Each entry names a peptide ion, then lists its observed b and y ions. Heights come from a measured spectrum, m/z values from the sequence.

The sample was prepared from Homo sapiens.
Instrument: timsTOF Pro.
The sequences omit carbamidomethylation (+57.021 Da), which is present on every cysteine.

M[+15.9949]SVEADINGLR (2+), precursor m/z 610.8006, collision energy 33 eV
235.075, Intensität 31.4 = b2
334.143, Intensität 38.1 = b3
345.224, Intensität 20.2 = y3
459.267, Intensität 23.5 = y4
463.186, Intensität 24.0 = b4
534.223, Intensität 40.2 = b5
572.352, Intensität 44.3 = y5
687.378, Intensität 32.3 = y6
758.416, Intensität 85.1 = y7
887.458, Intensität 100.0 = y8
986.527, Intensität 22.3 = y9
1073.559, Intensität 37.2 = y10

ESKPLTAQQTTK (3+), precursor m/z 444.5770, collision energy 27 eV
328.684, Intensität 100.0 = b6++
477.267, Intensität 71.7 = y4
494.277, Intensität 20.0 = y9++
605.325, Intensität 61.7 = y5
656.361, Intensität 49.2 = b6
676.362, Intensität 62.5 = y6
777.410, Intensität 8.3 = y7
890.494, Intensität 57.5 = y8
987.547, Intensität 41.7 = y9

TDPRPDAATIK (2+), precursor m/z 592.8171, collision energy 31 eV
361.245, Intensität 37.2 = y3
432.282, Intensität 64.9 = y4
503.319, Intensität 67.1 = y5
682.315, Intensität 46.0 = b6
715.398, Intensität 100.0 = y7
753.353, Intensität 29.2 = b7
824.390, Intensität 63.5 = b8
925.437, Intensität 41.6 = b9
968.552, Intensität 90.5 = y9
1038.521, Intensität 50.3 = b10